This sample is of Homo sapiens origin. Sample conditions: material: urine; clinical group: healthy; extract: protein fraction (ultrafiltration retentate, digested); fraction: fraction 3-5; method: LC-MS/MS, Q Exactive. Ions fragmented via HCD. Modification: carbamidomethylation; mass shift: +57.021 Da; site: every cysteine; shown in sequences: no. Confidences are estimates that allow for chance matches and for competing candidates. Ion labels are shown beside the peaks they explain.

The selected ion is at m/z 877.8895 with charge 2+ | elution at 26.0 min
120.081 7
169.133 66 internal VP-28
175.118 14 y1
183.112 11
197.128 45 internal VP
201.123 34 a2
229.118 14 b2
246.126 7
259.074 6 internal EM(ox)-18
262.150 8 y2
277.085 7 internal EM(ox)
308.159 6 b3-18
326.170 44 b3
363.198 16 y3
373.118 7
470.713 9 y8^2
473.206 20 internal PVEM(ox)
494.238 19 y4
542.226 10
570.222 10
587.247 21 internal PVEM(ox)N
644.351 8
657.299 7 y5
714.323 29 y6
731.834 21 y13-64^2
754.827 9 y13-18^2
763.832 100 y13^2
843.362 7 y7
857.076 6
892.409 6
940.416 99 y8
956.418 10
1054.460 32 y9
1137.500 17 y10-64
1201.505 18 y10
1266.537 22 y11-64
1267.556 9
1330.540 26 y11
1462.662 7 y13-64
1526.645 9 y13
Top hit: EVPVEM(ox)NPEGYMTSR [near certain]
Elemental formula: C73H115N19O27S2; Calculated monoisotopic mass: 1753.7651 Da; Precursor mass error: -0.4 ppm